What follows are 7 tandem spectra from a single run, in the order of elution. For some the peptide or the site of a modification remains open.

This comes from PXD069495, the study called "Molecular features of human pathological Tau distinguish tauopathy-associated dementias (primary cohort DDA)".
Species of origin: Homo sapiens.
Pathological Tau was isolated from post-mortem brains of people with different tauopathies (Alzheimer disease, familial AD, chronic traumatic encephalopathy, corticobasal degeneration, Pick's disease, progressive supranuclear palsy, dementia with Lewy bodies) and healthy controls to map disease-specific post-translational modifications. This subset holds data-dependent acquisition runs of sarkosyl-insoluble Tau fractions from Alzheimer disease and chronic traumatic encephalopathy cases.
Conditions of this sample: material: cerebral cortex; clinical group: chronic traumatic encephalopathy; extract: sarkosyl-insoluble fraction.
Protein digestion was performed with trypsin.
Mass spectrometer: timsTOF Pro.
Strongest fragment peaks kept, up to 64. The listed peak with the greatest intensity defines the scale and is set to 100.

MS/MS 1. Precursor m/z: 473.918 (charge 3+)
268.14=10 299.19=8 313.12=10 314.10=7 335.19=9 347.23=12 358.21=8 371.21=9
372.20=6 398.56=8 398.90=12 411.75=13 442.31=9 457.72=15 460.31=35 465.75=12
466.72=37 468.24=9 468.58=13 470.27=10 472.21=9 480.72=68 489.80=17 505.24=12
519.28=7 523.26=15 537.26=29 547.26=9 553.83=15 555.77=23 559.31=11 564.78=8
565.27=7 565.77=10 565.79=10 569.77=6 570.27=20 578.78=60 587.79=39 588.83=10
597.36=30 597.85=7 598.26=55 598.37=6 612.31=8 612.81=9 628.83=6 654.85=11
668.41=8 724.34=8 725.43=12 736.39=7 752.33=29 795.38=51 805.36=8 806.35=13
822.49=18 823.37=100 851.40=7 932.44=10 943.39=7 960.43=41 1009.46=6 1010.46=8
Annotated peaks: 299.19 y5++ | 314.10 b3 | 347.23 y3 | 398.56 y11+++ | 398.90 y11+++ isotope | 411.75 y8++ | 442.31 y4-H2O | 460.31 y4 | 468.24 p-NH3+++ | 468.58 p-NH3+++ isotope | 472.21 b9-NH3++ | 480.72 b9++ | 489.80 y9++ | 537.26 b10++ | 553.83 y10++ | 570.27 a5 | 578.78 b11-H2O++ | 587.79 b11++ | 588.83 y11-NH3++ | 598.26 b5 | 654.85 y12++ | 668.41 y6 | 724.34 a7 | 725.43 y7 | 752.33 b7 | 795.38 a8 | 805.36 b8-H2O | 806.35 b8-NH3 | 822.49 y8 | 823.37 b8 | 932.44 a9 | 960.43 b9
Sequences that fit:
#1 (-18.01)-EDSQRPGAHLTVK (0.90)
Precursor neutral mass: 1418.732 Da

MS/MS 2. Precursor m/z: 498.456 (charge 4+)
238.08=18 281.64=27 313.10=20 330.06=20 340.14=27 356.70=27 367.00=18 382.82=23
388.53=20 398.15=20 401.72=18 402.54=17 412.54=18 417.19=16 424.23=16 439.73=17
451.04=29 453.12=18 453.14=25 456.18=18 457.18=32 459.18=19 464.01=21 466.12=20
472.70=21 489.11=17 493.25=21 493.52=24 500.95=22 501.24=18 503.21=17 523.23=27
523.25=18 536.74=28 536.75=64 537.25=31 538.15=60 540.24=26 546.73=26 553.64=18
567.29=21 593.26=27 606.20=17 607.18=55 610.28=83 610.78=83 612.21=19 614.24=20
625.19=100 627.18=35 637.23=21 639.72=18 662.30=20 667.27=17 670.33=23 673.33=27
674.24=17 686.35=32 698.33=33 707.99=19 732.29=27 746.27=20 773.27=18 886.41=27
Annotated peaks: 313.10 b5++ | 536.74 y9++ | 538.15 b4 | 607.18 b5-H2O | 610.28 y10++ | 610.78 y10++ isotope | 625.19 b5 | 698.33 y5 | 886.41 y7
Sequences that fit:
#1 C(+47.98)RDDSFFGETSHNYHK (0.35)
Precursor neutral mass: 1989.795 Da

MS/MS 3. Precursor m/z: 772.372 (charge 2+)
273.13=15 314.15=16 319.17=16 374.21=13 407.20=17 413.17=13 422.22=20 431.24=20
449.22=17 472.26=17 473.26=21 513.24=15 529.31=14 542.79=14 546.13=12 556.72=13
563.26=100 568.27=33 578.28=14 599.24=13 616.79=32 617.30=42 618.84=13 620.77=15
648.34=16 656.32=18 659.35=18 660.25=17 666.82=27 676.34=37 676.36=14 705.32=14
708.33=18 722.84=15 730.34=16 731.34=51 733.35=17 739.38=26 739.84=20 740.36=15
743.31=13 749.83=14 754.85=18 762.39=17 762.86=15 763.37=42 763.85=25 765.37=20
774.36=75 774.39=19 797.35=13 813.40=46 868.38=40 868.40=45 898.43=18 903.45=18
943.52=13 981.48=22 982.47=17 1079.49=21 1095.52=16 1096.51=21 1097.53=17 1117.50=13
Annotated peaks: 407.20 b7++ | 449.22 b4 | 563.26 b5 | 568.27 y4 | 616.79 y9++ | 617.30 y9++ isotope | 648.34 a6 | 676.34 b6 | 708.33 y11-NH3++ | 731.34 y5 | 763.37 p-H2O++ | 763.85 p-NH3++ | 813.40 b7 | 868.40 y6 | 981.48 y7 | 1095.52 y8 | 1096.51 y8 isotope
Sequences that fit:
#1 (-18.01)-EVTHNIHYETYR (0.60)
Precursor neutral mass: 1542.729 Da

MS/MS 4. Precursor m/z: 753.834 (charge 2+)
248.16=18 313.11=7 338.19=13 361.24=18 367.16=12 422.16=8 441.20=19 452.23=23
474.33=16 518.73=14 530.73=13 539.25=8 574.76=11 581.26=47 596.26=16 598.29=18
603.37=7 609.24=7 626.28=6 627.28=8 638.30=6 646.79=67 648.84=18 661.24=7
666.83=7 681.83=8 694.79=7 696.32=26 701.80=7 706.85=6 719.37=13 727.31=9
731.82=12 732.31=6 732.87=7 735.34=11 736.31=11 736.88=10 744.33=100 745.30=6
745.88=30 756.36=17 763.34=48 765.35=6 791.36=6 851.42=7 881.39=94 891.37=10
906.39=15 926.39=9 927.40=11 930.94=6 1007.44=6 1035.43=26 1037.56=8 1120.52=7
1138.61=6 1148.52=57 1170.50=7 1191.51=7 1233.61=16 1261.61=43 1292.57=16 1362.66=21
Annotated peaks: 313.11 internal TNN(-17.03) | 338.19 y2 | 441.20 y6++ | 452.23 y3 | 530.73 y8-NH3++ | 539.25 y8++ | 581.26 y4 | 596.26 y9++ | 598.29 a6 | 609.24 b6-NH3 | 626.28 b6 | 646.79 y10++ | 696.32 y11++ | 727.31 y5-NH3 | 735.34 a7 | 744.33 y5 | 763.34 b7 | 881.39 y6 | 926.39 b8 | 1191.51 y9 | 1292.57 y10
Sequences that fit:
#1 DVTNN(-17.03)VHYENYR (0.55)
#2 DVTN(-17.03)NVHYENYR (0.15)
Localization is not certain.
Precursor neutral mass: 1505.653 Da

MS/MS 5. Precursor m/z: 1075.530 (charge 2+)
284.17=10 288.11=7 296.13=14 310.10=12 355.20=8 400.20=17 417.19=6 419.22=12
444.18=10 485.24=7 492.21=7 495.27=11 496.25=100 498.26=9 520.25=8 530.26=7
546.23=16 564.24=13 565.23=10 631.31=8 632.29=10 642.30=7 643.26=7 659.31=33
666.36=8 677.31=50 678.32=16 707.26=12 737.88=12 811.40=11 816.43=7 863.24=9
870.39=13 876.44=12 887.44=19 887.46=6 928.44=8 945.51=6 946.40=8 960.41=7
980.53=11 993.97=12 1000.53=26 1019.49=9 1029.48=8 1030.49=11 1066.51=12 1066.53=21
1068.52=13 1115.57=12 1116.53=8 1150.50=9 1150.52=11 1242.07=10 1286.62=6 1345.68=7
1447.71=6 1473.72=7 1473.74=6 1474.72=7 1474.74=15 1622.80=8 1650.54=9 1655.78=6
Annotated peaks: 284.17 y2 | 496.25 y4 | 632.29 y10++ | 659.31 y5 | 677.31 b6 | 887.44 b8 | 993.97 b17-NH3++ | 1000.53 b9 | 1066.53 p-H2O++ | 1115.57 b10 | 1150.52 y9 | 1473.72 b13-H2O | 1473.74 y12 | 1474.72 b13-NH3
Sequences that fit:
#1 LGTEEFPLIDQTFYPN(+0.98)HK (0.40)
Precursor neutral mass: 2149.045 Da

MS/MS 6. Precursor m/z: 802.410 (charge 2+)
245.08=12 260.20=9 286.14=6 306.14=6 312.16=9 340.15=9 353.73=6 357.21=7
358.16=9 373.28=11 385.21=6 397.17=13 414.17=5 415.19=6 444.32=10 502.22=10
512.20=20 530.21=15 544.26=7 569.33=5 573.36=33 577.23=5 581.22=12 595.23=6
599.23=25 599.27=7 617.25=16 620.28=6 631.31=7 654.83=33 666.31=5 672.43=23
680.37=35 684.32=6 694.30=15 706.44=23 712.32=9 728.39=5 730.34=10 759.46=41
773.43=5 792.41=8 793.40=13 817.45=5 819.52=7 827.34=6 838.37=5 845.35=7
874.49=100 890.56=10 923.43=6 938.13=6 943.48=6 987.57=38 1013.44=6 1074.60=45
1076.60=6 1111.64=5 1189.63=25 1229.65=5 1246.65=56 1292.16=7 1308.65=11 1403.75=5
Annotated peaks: 245.08 b2 | 260.20 y2 | 286.14 internal DLG | 340.15 b3-H2O | 358.16 b3 | 373.28 y3 | 397.17 b4-H2O | 415.19 b4 | 444.32 y4 | 502.22 a5 | 512.20 b5-H2O | 530.21 b5 | 573.36 y5 | 599.23 b6-H2O | 617.25 b6 | 672.43 y6 | 680.37 y13++ | 712.32 b7-H2O | 730.34 b7 | 759.46 y7 | 793.40 p-H2O++ | 827.34 b8-H2O | 845.35 b8 | 874.49 y8 | 987.57 y9 | 1013.44 b10-H2O | 1074.60 y10 | 1189.63 y11 | 1229.65 y12-NH3 | 1246.65 y12
Sequences that fit:
#1 EDLGDSLDSVEALLK (0.99)
Source protein: Spectrin alpha chain, non-erythrocytic 1 (SPTAN1, Q13813)
Precursor neutral mass: 1602.805 Da

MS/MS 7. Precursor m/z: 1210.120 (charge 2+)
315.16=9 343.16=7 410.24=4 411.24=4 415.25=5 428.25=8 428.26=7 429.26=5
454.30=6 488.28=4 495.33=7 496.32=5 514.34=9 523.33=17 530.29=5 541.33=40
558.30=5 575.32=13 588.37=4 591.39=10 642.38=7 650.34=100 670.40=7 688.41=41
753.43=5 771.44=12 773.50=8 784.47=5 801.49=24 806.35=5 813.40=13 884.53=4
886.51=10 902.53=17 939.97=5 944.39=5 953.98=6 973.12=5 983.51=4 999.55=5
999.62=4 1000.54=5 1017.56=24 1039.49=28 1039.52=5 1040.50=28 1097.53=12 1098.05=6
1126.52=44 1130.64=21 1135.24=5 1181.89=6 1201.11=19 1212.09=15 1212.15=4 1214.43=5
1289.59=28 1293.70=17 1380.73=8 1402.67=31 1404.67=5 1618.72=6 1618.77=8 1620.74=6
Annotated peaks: 315.16 internal INS | 410.24 b4-H2O | 428.25 b4 | 523.33 b5-H2O | 541.33 b5 | 650.34 y6 | 670.40 b6-H2O | 688.41 b6 | 773.50 a7 | 784.47 b7-NH3 | 801.49 b7 | 813.40 y7 | 884.53 b8-H2O | 902.53 b8 | 999.55 b9-H2O | 1000.54 b9-NH3 | 1017.56 b9 | 1039.49 y9 | 1040.50 y9 isotope | 1126.52 y10 | 1130.64 b10 | 1201.11 p-H2O++ | 1289.59 y11 | 1293.70 b11 | 1380.73 b12 | 1402.67 y12 | 1618.77 y14
Sequences that fit:
#1 LINSLFLTDLYSPEYPGPSHR (0.99)
Source protein: Septin-7 (SEPTIN7, Q16181)
Precursor neutral mass: 2418.225 Da